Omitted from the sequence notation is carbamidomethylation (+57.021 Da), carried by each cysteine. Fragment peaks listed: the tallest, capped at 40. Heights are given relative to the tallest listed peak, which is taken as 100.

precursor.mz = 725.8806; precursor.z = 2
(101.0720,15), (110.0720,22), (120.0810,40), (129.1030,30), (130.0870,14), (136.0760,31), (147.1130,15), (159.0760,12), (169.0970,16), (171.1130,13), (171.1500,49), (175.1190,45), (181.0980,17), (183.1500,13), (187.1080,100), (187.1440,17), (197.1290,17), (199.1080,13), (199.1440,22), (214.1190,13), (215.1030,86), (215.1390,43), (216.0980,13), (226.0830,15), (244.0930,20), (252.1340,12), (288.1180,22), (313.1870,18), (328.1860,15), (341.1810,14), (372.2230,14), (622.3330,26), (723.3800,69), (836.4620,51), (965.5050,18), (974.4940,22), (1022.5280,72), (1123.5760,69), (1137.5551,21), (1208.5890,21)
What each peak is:
ion	m/z
a(2)	187.11
b(2)	215.10
y(9)	1022.53
y(10)	1123.58
y(6)	723.38
y(7)	836.46
y(1)	175.12
internal IT	215.14
immonium F	120.08
y(5)	622.33
internal TGE	288.12
y(8)	965.51
internal IT-CO	187.14
internal IT-H2O	197.13
b(3)	328.19
immonium Q	101.07
internal TG	159.08
Best hit: DVITGEITTFQAR (confidence 99%)
Mass error: +0.2 ppm; Explained intensity: 62%; Bonds covered: 8 of 12; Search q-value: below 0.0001; Protein: L-ornithine N(5)-monooxygenase (NCU07117, V5IKK3); Protein positions: 201-213

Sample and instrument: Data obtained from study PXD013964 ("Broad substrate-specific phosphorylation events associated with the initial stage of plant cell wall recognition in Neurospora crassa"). The sample was taken from Neurospora crassa. Sample details: strain: FGSC 2489; genotype: wild type; medium: Vogel's salts, pre-grown on 2% sucrose; treatment: D-galacturonic acid + L-rhamnose; dose: 1 mM each; time: 2 minute. The sample was digested using trypsin. Instrument for these spectra: Q Exactive.